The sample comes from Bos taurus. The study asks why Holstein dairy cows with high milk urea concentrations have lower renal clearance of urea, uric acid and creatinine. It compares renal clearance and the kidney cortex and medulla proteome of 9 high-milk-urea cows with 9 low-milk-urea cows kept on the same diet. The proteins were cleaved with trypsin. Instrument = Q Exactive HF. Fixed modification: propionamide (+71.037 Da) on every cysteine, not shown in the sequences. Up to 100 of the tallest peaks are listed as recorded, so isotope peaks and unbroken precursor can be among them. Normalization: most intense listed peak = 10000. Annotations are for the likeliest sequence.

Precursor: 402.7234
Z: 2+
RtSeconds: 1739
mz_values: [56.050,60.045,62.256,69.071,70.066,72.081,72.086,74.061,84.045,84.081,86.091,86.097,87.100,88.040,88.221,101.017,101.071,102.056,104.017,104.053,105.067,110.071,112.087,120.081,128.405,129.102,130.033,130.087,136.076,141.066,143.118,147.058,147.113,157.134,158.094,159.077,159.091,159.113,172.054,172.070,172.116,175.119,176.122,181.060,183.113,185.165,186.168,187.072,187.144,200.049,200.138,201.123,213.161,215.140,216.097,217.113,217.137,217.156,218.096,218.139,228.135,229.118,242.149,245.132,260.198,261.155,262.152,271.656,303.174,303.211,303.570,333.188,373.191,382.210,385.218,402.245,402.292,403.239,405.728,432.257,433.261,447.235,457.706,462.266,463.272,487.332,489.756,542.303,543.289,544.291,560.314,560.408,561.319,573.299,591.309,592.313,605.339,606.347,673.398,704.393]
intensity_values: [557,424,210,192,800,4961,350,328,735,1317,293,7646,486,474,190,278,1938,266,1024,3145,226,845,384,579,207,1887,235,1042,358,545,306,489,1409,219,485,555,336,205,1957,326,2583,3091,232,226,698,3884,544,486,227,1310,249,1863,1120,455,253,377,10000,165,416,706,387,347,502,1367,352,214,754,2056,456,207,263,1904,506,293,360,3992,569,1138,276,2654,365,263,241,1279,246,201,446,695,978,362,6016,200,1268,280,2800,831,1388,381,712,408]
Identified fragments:
m/z 60.045: immonium S
m/z 72.081: immonium V
m/z 84.045: immonium Q-NH3
m/z 86.097: immonium L/I
m/z 87.100: immonium L/I iso1
m/z 101.071: immonium Q
m/z 104.053: immonium M
m/z 112.087: immonium R-NH3
m/z 141.066: internal AS-H2O
m/z 158.094: y1-NH3
m/z 159.077: internal AS
m/z 175.119: y1
m/z 176.122: y1 iso1
m/z 200.138: internal QV-CO
m/z 217.137: a2
m/z 218.139: a2 iso1
m/z 228.135: internal QV
m/z 242.149: internal IQ
m/z 245.132: b2
m/z 262.152: y2
m/z 271.656: y5-H2O^2+
m/z 333.188: y3
m/z 373.191: b3
m/z 432.257: y4
m/z 433.261: y4 iso1
m/z 542.303: y5-H2O
m/z 560.314: y5
m/z 561.319: y5 iso1
m/z 673.398: y6
Shortlist:
  MIQVASR	very likely
  MLQVASR	long shot
Mass alone cannot separate the I and L versions.
PTMs: none; Elemental formula: C33H61N11O10S; Share of listed intensity explained: 52%; Backbone bonds with an ion: 6 of 6; Measured neutral mass: 803.432 Da; Order not shown by the fragments: none